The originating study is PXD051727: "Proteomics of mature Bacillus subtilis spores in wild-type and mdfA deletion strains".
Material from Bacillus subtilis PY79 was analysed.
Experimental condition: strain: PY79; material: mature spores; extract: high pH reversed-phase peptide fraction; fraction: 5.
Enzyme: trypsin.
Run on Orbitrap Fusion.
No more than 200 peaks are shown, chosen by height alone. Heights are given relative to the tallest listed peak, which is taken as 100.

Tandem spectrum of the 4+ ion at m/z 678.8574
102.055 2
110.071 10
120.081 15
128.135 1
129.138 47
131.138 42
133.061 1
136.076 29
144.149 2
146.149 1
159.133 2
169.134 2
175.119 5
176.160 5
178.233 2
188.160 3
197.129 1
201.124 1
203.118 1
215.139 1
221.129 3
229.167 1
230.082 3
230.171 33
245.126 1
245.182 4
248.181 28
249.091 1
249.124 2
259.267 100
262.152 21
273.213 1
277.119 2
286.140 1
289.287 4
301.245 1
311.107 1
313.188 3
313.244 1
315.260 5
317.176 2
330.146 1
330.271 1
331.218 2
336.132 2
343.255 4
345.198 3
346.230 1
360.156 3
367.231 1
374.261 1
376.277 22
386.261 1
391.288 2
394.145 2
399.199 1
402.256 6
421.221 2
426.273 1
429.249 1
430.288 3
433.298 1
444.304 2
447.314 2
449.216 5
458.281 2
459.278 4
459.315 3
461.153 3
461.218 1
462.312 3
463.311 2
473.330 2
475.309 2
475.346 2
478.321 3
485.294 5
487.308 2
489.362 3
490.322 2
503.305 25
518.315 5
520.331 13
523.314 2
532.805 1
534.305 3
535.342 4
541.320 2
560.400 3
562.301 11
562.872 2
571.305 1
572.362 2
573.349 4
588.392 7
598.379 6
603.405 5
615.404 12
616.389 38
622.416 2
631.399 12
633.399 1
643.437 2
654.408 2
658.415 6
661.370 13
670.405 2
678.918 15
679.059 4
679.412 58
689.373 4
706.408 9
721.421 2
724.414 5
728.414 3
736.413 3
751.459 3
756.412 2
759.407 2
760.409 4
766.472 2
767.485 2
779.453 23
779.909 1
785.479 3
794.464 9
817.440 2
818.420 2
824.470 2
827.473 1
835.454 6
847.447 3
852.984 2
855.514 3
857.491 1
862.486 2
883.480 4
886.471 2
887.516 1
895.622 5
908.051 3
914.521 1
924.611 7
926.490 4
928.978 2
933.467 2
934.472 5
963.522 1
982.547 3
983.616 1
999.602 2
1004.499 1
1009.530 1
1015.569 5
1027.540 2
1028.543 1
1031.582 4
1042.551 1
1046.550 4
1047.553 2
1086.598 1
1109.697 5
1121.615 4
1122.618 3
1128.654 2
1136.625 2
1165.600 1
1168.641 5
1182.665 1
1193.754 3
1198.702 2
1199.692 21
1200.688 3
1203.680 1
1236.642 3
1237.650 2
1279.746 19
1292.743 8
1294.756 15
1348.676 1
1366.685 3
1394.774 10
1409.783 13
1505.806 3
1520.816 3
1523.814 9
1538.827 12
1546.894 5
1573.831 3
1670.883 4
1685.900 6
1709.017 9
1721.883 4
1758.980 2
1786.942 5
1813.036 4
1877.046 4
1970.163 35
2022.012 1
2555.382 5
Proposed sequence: no reliable match
Measured neutral mass: 2711.400 Da